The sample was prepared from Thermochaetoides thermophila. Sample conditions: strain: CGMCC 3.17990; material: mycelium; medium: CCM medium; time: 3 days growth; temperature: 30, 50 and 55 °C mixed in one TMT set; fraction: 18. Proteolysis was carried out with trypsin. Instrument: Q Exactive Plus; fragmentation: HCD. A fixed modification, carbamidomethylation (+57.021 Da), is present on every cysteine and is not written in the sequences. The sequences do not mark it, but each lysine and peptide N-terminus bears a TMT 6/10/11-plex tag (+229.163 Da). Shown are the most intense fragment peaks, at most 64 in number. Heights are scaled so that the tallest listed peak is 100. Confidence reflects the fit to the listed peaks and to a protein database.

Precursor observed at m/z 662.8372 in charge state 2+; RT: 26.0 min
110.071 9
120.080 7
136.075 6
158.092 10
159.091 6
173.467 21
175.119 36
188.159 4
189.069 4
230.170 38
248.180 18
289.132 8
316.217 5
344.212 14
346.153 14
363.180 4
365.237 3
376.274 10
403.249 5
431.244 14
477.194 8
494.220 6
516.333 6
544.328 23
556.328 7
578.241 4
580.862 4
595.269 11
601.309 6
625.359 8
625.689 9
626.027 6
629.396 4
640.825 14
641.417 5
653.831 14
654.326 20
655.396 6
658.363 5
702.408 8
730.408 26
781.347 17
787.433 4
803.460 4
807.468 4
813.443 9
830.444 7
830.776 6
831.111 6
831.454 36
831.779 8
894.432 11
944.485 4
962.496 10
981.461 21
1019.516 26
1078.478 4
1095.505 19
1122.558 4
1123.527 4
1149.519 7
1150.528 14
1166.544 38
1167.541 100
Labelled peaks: 175.119 -> y1; 363.180 -> y3; 494.220 -> y4; 595.269 -> y5; 781.347 -> y6; 894.432 -> y7; 981.461 -> y8; 344.212 -> b1; 431.244 -> b2; 544.328 -> b3; 730.408 -> b4; 831.454 -> b5; 962.496 -> b6; 1019.516 -> b7; 158.092 -> y1-NH3; 289.132 -> y2-NH3; 346.153 -> y3-NH3; 477.194 -> y4-NH3; 578.241 -> y5-NH3; 813.443 -> b5-H2O; 944.485 -> b6-H2O; 316.217 -> a1; 403.249 -> a2; 516.333 -> a3; 702.408 -> a4; 803.460 -> a5; 653.831 -> precursor-H2O++; 654.326 -> precursor-NH3++; 189.069 -> internal-MG; 159.091 -> imm W; 230.170 -> tag ion
Best hit: NSLWTMGMR
Chance of being right: 99%
Alternative assignments: n/a
Precursor error: -2.4 ppm
Intensity explained: 53%
Cleavages seen: 8 of 8
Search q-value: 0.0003
Neutral mass: 1323.660 Da
Stretches of unproven order: none